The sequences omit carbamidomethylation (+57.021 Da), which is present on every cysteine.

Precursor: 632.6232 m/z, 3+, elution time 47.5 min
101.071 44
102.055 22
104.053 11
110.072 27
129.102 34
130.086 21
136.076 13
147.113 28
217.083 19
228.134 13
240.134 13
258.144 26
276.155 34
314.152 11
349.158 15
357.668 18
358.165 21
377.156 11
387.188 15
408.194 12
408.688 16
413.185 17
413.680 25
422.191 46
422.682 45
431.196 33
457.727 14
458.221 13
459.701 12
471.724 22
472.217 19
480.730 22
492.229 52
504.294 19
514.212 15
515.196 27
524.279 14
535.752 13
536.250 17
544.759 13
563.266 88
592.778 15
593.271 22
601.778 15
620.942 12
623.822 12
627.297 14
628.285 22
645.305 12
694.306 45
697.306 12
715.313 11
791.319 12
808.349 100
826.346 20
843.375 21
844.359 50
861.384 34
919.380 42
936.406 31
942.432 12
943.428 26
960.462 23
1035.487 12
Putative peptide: QEHHLSEVQNMASEEK (0.99)
Formula: C77H122N24O30S | Monoisotopic mass: 1894.8479 Da | Precursor error: -0.1 ppm | Protein's organism: Homo sapiens | Cleavage: one end was not made by the enzyme
Identified fragments: 101.071 is a1, 102.055 is imm. E, 104.053 is imm. M, 110.072 is imm. H, 129.102 is y1-H2O, 130.086 is y1-NH3, 147.113 is y1, 217.083 is int SE, 228.134 is int VQ, 258.144 is y2-H2O, 276.155 is y2, 314.152 is b5-H2O²⁺, 357.668 is b6-H2O²⁺, 377.156 is b3-H2O, 387.188 is y3-H2O, 422.191 is b7-H2O²⁺, 422.682 is b7-NH3²⁺, 431.196 is b7²⁺, 459.701 is y8-H2O²⁺, 471.724 is b8-H2O²⁺, 472.217 is b8-NH3²⁺, 480.730 is b8²⁺, 492.229 is y4, 514.212 is b4-H2O, 515.196 is b4-NH3, 535.752 is b9-H2O²⁺, 536.250 is b9-NH3²⁺, 544.759 is b9²⁺, 563.266 is y5, 592.778 is b10-H2O²⁺, 593.271 is b10-NH3²⁺, 601.778 is b10²⁺, 627.297 is b5-H2O, 628.285 is b5-NH3, 645.305 is b5, 694.306 is y6, 715.313 is b6-NH3, 791.319 is y7-NH3, 808.349 is y7, 843.375 is b7-H2O, 844.359 is b7-NH3, 861.384 is b7, 919.380 is y8-NH3, 936.406 is y8, 942.432 is b8-H2O, 943.428 is b8-NH3

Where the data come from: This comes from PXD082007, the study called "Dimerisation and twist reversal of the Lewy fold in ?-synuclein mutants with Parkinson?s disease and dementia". Taxon: Homo sapiens. Experimental condition: material: brain; extract: sarkosyl-insoluble fraction; method: label-free LC-MS/MS, Q Exactive Plus. Proteolysis was carried out with trypsin. MS2 fragmentation method: HCD.